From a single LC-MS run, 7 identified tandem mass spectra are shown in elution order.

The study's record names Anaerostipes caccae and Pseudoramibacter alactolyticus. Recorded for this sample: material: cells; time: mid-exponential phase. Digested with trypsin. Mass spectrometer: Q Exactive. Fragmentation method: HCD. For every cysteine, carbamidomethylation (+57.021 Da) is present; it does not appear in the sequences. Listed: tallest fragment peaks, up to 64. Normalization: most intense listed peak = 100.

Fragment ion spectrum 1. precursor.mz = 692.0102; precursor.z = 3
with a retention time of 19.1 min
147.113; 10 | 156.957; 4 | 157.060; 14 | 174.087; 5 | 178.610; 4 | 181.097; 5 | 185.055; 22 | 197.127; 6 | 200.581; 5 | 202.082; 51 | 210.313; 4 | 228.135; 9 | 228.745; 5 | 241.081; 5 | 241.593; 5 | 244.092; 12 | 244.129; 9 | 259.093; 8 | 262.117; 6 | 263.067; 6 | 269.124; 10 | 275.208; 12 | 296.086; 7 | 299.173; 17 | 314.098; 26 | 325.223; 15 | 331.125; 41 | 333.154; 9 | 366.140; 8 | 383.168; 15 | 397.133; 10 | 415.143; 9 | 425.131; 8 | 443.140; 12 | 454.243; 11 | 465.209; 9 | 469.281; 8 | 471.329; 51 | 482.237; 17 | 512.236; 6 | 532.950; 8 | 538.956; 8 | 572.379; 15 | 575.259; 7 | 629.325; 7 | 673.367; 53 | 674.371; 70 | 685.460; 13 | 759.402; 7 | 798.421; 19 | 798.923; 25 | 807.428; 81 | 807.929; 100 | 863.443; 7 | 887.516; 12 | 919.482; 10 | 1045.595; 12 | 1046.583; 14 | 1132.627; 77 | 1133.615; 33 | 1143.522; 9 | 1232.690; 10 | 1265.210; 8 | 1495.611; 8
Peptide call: SNEEPGNNVSGTSDLTPVKK picked at isotope +1
Match confidence: 95%
Modifications: none | Precursor neutral mass: 2073.009 Da (M+1 peak)
Fragment matches: 147.113 = y1, 174.087 = a2, 185.055 = b2-NH3, 197.127 = internal PV, 202.082 = b2, 241.081 = internal EE-H2O, 244.092 = internal NE, 244.129 = internal VSG, 259.093 = internal EE, 269.124 = internal PGN, 275.208 = y2, 314.098 = b3-NH3, 325.223 = internal PVK, 331.125 = b3, 383.168 = internal PGNN, 443.140 = b4-NH3, 471.329 = y4, 482.237 = internal PGNNV, 572.379 = y5, 673.367 = y13++, 685.460 = y6, 798.421 = y16-H2O++, 798.923 = y16-NH3++, 807.428 = y16++, 807.929 = y16++ 13C, 863.443 = y17-NH3++, 887.516 = y8, 1045.595 = y10, 1132.627 = y11

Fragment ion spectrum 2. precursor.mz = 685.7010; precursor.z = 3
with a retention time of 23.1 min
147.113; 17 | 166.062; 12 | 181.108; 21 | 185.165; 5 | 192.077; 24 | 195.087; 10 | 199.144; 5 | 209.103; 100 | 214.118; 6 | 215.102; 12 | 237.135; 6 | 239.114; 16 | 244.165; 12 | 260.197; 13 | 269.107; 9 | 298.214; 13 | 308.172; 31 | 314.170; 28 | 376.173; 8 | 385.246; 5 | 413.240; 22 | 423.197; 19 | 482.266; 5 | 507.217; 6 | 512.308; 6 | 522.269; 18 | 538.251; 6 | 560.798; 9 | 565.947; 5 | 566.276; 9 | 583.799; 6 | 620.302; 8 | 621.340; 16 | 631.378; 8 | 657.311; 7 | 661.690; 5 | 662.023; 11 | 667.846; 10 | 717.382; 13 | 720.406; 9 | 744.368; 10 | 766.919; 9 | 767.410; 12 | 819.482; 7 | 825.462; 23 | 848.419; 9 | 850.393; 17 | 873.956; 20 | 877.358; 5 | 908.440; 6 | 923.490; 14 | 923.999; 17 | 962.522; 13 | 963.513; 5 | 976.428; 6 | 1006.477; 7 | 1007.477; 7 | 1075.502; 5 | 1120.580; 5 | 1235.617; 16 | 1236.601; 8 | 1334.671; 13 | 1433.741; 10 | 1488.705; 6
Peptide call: AHVDVVVVDSAHGHSANVLK picked at isotope +1
Match confidence: 99%
Modifications: none | Precursor neutral mass: 2054.081 Da (M+1 peak)
Fragment matches: 147.113 = y1, 181.108 = a2, 195.087 = internal HG, 199.144 = internal VV, 209.103 = b2, 214.118 = internal NV, 215.102 = internal VD, 237.135 = internal HV, 260.197 = y2, 298.214 = internal VVV, 308.172 = b3, 314.170 = internal VDV, 413.240 = y8++, 423.197 = b4, 522.269 = b5, 560.798 = y11++, 621.340 = b6, 631.378 = y6, 661.690 = y19+++, 662.023 = y19+++ 13C, 667.846 = y13++, 717.382 = y14++, 720.406 = b7, 766.919 = y15++, 819.482 = b8, 825.462 = y8, 848.419 = b17++, 873.956 = y17++, 923.490 = y18++, 923.999 = y18++ 13C, 962.522 = y9, 1120.580 = y11, 1235.617 = y12, 1334.671 = y13, 1433.741 = y14

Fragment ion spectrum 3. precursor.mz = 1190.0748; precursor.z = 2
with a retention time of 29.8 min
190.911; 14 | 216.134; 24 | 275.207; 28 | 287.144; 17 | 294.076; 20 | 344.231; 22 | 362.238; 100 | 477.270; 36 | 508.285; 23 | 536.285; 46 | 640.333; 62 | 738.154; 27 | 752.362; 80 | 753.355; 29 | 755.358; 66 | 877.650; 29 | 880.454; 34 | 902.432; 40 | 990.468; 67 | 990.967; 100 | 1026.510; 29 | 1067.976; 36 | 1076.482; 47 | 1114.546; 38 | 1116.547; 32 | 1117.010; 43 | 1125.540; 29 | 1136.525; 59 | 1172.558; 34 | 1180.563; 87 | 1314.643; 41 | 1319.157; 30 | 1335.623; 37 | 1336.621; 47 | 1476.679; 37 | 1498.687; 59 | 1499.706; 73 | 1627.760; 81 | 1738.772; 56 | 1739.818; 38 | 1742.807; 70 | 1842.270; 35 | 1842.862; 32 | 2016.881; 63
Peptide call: IIGDHTDKYAQAYFDYDSKK picked at isotope +1
Match confidence: 99%
Modifications: none | Precursor neutral mass: 2378.135 Da (M+1 peak)
Fragment matches: 216.134 = internal SK, 275.207 = y2, 344.231 = y3-H2O, 362.238 = y3, 477.270 = y4, 508.285 = a5, 536.285 = b5, 640.333 = y5, 752.362 = b7, 755.358 = y6, 880.454 = b8, 902.432 = y7, 990.468 = y16++, 990.967 = y16++ 13C, 1067.976 = y18-NH3++, 1076.482 = y18++, 1114.546 = b10, 1136.525 = y9, 1180.563 = parent-H2O++, 1335.623 = y11, 1336.621 = y11 13C, 1498.687 = y12, 1842.862 = y15, 2016.881 = b17

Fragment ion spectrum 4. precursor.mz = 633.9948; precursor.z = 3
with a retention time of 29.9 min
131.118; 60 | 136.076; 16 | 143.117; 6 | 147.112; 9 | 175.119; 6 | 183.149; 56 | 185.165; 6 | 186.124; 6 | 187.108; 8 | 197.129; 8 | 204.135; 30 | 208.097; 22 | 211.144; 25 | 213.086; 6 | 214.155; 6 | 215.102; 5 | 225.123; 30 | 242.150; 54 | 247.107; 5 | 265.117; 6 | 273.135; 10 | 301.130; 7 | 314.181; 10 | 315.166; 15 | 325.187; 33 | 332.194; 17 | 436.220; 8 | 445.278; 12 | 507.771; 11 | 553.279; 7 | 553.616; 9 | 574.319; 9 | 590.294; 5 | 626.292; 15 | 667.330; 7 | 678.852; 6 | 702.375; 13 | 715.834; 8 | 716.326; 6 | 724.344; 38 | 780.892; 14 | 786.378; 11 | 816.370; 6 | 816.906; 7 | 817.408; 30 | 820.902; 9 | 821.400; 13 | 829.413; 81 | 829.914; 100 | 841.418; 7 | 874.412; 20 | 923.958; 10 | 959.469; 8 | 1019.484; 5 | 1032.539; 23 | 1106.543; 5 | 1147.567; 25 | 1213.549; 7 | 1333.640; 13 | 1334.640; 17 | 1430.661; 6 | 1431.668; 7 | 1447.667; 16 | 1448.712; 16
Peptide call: LQPINWDSKDQELQGK picked at isotope +1
Match confidence: 99%
Modifications: none | Precursor neutral mass: 1898.963 Da (M+1 peak)
Fragment matches: 147.112 = y1, 183.149 = internal PI-CO, 186.124 = y2-H2O, 187.108 = y2-NH3, 204.135 = y2, 211.144 = internal PI, 214.155 = a2, 225.123 = b2-NH3, 242.150 = b2, 273.135 = internal NW-CO, 301.130 = internal NW, 314.181 = y3-H2O, 315.166 = y3-NH3, 325.187 = internal PIN, 332.194 = y3, 445.278 = y4, 507.771 = y9-H2O++, 553.279 = y14+++, 553.616 = y14+++ 13C, 574.319 = y5, 590.294 = b10-H2O++, 626.292 = internal PINWD, 667.330 = y11++, 702.375 = y6, 715.834 = y12-NH3++, 724.344 = y12++, 780.892 = y13++, 817.408 = y7, 820.902 = y14-NH3++, 821.400 = y14-NH3++ 13C, 829.413 = y14++, 829.914 = y14++ 13C, 1032.539 = y9, 1147.567 = y10, 1333.640 = y11, 1334.640 = y11 13C, 1430.661 = y12-NH3, 1431.668 = y12-NH3 13C, 1447.667 = y12

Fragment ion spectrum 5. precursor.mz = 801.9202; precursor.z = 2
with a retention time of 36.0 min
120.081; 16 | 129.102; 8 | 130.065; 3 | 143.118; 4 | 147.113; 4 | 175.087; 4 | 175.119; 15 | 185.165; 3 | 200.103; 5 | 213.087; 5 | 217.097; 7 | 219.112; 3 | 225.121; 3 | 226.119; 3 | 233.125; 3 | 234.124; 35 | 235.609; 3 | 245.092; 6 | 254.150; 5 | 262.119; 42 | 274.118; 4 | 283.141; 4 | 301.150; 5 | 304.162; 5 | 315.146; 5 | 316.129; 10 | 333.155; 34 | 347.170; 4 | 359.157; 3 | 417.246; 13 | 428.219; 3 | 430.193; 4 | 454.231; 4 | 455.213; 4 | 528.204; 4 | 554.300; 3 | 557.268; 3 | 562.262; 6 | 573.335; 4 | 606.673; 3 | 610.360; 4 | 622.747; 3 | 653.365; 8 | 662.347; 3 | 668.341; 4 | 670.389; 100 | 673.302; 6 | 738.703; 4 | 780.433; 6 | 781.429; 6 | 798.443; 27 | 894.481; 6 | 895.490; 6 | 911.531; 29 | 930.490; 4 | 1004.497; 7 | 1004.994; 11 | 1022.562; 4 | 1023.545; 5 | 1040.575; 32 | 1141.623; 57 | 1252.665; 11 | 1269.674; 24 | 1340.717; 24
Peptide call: NFAQTELQPGVLER picked at isotope +1
Match confidence: 99%
Modifications: none | Precursor neutral mass: 1601.826 Da (M+1 peak)
Fragment matches: 120.081 = Imm-F, 175.119 = y1, 200.103 = internal AQ, 219.112 = internal FA, 226.119 = internal QP, 234.124 = a2, 245.092 = b2-NH3, 254.150 = internal PGV, 262.119 = b2, 283.141 = internal QPG, 301.150 = internal AQT, 304.162 = y2, 315.146 = b3-H2O, 316.129 = b3-NH3, 333.155 = b3, 347.170 = internal FAQ, 359.157 = internal QTE, 417.246 = y3, 430.193 = internal AQTE, 562.262 = b5, 573.335 = y5, 653.365 = y6-NH3, 662.347 = y12-NH3++, 670.389 = y6, 780.433 = y7-H2O, 781.429 = y7-H2O 13C, 798.443 = y7, 911.531 = y8, 1022.562 = y9-H2O, 1023.545 = y9-NH3, 1040.575 = y9, 1141.623 = y10, 1252.665 = y11-NH3, 1269.674 = y11, 1340.717 = y12

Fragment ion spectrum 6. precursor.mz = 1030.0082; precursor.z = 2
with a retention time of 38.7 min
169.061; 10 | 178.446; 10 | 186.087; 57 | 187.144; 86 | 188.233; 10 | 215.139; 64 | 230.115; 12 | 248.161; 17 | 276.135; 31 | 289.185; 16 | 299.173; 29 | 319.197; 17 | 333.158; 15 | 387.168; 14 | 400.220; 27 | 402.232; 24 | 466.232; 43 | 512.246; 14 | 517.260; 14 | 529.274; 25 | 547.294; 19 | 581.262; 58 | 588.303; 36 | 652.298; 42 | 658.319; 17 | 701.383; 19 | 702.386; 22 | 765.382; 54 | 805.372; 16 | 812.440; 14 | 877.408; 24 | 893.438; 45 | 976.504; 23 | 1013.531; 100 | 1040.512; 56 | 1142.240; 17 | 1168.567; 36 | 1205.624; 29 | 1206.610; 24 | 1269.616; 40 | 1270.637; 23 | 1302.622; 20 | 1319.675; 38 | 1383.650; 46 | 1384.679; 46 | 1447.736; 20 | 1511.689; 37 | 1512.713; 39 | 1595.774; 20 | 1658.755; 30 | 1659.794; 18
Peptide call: TIGQFQNTQFQLADM(+15.99)ATK picked at isotope +1
Match confidence: 90%
Competing matches: TIGQFQ(+0.98)NTQFQLADM(+15.99)ATK [5%]
The 1 Da shift has two readings: isotope or deamidation.
Modifications: oxidation on M15 | Precursor neutral mass: 2058.002 Da (M+1 peak)
Fragment matches for the leading candidate: 186.087 = internal GQ, 187.144 = a2, 215.139 = b2, 230.115 = internal TQ, 248.161 = y2, 276.135 = internal QF, 299.173 = internal IGQ, 319.197 = y3, 333.158 = internal GQF, 400.220 = b4, 402.232 = y4-CH4SO, 466.232 = y4, 512.246 = y9-NH3++, 517.260 = y5-CH4SO, 529.274 = b5-H2O, 547.294 = b5, 581.262 = y5, 588.303 = y6-CH4SO, 652.298 = y6, 658.319 = b6-NH3, 701.383 = y7-CH4SO, 702.386 = y7-CH4SO 13C, 765.382 = y7, 893.438 = y8, 976.504 = y9-CH4SO, 1040.512 = y9, 1168.567 = y10, 1205.624 = y11-CH4SO, 1269.616 = y11, 1383.650 = y12

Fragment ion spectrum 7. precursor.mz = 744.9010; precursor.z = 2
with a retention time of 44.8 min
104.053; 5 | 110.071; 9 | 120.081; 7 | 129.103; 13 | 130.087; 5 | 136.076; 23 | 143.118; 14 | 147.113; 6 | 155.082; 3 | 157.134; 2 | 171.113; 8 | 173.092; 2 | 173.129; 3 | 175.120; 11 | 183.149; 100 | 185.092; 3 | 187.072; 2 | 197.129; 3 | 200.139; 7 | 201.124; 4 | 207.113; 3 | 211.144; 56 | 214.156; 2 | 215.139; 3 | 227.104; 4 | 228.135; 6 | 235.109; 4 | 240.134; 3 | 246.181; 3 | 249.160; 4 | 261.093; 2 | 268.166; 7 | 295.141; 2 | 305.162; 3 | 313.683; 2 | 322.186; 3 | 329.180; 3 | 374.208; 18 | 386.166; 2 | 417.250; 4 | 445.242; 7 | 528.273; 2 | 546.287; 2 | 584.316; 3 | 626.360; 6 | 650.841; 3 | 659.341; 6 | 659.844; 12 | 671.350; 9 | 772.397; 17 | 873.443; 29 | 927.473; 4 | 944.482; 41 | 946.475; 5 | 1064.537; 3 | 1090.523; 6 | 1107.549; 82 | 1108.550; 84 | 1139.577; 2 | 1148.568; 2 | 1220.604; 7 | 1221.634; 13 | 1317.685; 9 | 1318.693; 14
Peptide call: AVPIYATTSYVFR picked at isotope +1
Match confidence: 99%
Modifications: none | Precursor neutral mass: 1487.787 Da (M+1 peak)
Fragment matches: 120.081 = Imm-F, 136.076 = Imm-Y, 143.118 = a2, 171.113 = b2, 175.120 = y1, 268.166 = b3, 305.162 = y2-NH3, 322.186 = y2, 374.208 = internal PIY, 445.242 = internal PIYA, 546.287 = internal PIYAT, 584.316 = y4, 650.841 = y11-NH3++, 659.341 = y11++, 659.844 = y11++ 13C, 671.350 = y5, 772.397 = y6, 873.443 = y7, 944.482 = y8, 1090.523 = y9-NH3, 1107.549 = y9, 1108.550 = y9 13C, 1317.685 = y11, 1318.693 = y11 13C